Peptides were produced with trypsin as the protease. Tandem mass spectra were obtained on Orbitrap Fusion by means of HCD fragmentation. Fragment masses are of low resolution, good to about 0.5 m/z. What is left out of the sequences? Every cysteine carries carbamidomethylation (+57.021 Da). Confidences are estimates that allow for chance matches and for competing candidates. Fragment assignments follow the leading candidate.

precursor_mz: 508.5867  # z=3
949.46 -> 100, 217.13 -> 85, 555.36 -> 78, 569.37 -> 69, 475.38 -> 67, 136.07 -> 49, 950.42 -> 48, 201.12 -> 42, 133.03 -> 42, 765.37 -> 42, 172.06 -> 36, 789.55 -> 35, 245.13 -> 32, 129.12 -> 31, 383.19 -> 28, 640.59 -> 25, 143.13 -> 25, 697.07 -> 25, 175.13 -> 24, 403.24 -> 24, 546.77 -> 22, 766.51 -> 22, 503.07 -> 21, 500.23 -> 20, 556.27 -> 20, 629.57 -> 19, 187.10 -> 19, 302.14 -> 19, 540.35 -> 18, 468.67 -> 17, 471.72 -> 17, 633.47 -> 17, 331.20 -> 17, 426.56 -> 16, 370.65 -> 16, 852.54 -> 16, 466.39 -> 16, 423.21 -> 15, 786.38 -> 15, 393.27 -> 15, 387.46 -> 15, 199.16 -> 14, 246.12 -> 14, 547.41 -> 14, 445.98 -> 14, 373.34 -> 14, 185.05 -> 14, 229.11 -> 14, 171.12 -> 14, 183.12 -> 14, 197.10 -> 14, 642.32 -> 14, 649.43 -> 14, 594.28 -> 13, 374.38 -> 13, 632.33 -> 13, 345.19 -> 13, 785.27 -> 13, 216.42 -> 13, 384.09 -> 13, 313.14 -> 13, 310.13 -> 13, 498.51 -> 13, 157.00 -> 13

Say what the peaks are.
175.13 y1 +R | 403.24 y3 +VE | 540.35 y4 +H | 765.37 y6 +PQ | 383.19 y6^2 | 852.54 y7 +S | 949.46 y8 +P | 475.38 y8^2 | 555.36 y9^2 +C | 640.59 y11^2 +GL | 697.07 y12^2 +L | 245.13 b2 +ML | 302.14 b3 +G | 217.13 a2 | 766.51 y6 13C | 950.42 y8 13C

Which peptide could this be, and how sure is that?
- MLGLCPSPQHVER 99%

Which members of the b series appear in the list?
b2 and b3.